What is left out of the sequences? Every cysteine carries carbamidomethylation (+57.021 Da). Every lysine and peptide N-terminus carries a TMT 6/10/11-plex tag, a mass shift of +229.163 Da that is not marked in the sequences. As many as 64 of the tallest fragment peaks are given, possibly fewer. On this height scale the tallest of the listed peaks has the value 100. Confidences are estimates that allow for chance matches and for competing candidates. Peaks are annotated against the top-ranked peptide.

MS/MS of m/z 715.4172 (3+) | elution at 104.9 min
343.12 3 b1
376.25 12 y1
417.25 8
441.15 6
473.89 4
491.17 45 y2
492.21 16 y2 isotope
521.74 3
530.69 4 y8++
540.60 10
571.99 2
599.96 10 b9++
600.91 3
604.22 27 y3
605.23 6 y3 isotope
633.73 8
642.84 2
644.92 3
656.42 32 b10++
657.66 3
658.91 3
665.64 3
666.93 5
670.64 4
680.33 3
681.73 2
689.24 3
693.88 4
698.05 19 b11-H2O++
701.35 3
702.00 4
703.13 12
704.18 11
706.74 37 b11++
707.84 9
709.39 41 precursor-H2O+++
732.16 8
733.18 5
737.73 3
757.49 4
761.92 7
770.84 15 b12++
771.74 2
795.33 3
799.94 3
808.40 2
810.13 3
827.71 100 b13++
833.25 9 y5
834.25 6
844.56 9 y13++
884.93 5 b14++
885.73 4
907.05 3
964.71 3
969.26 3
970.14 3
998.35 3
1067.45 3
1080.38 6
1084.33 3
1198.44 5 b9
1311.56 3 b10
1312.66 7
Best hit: ILLWDVDGGLTQIDK (0.99)
PTMs: only the fixed ones
Formula: C93[13C]8H164N20[15N]2O28
Backbone bonds with an ion: 9 of 14
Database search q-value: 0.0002
Protein match: 26S proteasome non-ATPase regulatory subunit 2 (Psmd2, Q8VDM4)
Species: Mus musculus

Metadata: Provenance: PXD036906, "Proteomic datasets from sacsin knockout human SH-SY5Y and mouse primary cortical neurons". The material is from Mus musculus. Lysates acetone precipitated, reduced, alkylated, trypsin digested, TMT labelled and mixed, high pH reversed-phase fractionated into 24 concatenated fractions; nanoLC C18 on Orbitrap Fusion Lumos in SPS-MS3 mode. The enzyme used for digestion was trypsin. These are CID spectra. Low-resolution MS/MS; allow 0.5 m/z on fragment masses.